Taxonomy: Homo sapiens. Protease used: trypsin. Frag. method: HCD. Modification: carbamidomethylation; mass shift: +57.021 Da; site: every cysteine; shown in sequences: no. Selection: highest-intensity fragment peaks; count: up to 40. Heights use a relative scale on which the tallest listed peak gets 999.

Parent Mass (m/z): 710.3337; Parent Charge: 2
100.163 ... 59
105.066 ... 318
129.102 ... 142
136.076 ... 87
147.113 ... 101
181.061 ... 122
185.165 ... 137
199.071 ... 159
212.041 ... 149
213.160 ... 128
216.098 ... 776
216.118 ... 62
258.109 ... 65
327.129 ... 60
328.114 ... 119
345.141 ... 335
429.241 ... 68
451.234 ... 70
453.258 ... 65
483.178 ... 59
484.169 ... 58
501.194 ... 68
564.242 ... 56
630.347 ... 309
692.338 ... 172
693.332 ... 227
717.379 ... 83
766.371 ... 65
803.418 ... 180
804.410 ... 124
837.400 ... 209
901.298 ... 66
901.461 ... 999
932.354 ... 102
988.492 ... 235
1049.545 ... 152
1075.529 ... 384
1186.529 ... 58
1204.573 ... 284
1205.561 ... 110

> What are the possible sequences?
SQESSPSSPSDLAK (confidence 0.99)

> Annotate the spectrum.
901.461 y_9
216.098 b_2
1075.529 y_11
345.141 b_3
630.347 y_6
1204.573 y_12
988.492 y_10
199.071 b_2-NH3
129.102 y_1-H2O
804.410 y_8
328.114 b_3-NH3
147.113 y_1
717.379 y_7
451.234 y_9^2+
501.194 b_5-H2O
258.109 internal-QE
327.129 b_3-H2O

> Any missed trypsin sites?
No missed cleavages.

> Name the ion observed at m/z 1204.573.
m/z 1204.573 is labelled y_12, which refers to the last 12 residues (ESSPSSPSDLAK), charge 1+.